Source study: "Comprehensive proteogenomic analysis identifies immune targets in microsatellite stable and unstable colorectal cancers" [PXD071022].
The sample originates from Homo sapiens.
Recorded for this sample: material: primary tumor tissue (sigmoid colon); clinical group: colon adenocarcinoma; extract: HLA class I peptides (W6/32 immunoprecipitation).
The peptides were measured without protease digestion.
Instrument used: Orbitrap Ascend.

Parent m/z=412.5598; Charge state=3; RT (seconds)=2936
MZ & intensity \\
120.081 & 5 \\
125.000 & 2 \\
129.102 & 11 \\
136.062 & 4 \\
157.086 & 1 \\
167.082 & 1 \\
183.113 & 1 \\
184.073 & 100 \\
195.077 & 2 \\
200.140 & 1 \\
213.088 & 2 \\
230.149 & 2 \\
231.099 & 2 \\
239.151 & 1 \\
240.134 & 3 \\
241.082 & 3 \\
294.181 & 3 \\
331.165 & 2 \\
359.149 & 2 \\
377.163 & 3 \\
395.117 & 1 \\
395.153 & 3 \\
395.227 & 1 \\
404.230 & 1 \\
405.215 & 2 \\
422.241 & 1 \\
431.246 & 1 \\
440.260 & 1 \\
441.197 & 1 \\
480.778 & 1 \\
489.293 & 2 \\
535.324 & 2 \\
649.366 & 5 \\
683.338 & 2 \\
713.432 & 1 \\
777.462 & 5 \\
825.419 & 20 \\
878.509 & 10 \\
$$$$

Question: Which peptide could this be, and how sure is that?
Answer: EEVTKNLQKF, probability 99%

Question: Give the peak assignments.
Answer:
294.18  y2
422.24  y3
535.32  y4
649.37  y5
777.46  y6
878.51  y7
489.29  y8^2
404.23  y3-18
405.22  y3-17
431.25  y7-17^2
480.78  y8-17^2
241.08  b2-18
441.20  b4-18
683.34  b6-18
231.10  a2
120.08  imm. F

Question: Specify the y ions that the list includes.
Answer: y2, y3, y4, y5, y6, y7 and y8.

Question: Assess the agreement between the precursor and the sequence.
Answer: Using the theoretical m/z of 412.5592, one obtains an error of +1.5 ppm.

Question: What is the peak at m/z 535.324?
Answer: m/z 535.324 is assigned as y4, that is, the last 4 residues (LQKF), charge 1+.